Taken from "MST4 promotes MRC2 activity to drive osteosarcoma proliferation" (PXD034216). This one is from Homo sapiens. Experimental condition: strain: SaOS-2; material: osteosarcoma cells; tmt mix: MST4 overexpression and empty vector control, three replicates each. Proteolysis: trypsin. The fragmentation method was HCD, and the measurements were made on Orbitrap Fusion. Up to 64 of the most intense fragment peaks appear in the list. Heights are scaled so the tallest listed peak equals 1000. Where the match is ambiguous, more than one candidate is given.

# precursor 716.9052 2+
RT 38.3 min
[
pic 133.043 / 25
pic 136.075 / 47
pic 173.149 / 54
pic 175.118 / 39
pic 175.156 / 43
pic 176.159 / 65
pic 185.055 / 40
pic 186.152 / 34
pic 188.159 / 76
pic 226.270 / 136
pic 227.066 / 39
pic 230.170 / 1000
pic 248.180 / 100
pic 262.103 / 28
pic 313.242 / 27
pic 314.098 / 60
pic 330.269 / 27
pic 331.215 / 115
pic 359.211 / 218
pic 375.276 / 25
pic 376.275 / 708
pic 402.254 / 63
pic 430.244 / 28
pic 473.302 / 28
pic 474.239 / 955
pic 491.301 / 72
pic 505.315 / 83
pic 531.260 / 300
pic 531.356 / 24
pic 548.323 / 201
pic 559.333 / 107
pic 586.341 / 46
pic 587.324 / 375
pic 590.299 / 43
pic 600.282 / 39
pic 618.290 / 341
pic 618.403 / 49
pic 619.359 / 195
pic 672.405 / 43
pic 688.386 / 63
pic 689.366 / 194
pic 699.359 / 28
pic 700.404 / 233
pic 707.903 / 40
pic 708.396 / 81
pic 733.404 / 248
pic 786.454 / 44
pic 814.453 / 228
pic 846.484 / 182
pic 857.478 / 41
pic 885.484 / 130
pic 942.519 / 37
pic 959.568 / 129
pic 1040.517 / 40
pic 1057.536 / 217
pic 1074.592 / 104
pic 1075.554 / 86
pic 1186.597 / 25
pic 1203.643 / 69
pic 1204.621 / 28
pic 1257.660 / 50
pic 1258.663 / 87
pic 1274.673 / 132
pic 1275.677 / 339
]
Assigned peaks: y1+ +K(+229.16) at 376.28; y2+ +D at 491.30; y3+ +G at 548.32; y4+ +A at 619.36; y5+ +N at 733.40; y6+ +L at 846.48; y7+ +I at 959.57; y8+ +D at 1074.59; b1+ +(+229.16)-E at 359.21; b2+ +D at 474.24; b3+ +I at 587.32; b4+ +L at 700.40; b5+ +N at 814.45; b6+ +A at 885.48; b7+ +G at 942.52; b8+ +D at 1057.54; b8-NH3+ at 1040.52; a1+ at 331.22; a3+ at 559.33; a5+ at 786.45; p-H2O++ at 707.90; p-NH3++ at 708.40; tag ion at 230.17
Peptide call: (+229.16)-EDILNAGDK(+229.16)
Posterior probability: 99%
Modified residues: a TMT 6/10/11-plex tag on the N-terminus and a TMT 6/10/11-plex tag on K9
Theoretical neutral mass: 1431.7975 Da
Error: -1.2 ppm
Bonds covered: 8 of 8
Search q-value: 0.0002
From protein: Non-structural maintenance of chromosomes element 4 homolog A (NSMCE4A, Q9NXX6)
Protein positions: 101-109
Taxon: Homo sapiens
Neutral mass: 1431.796 Da
Order not shown by the fragments: none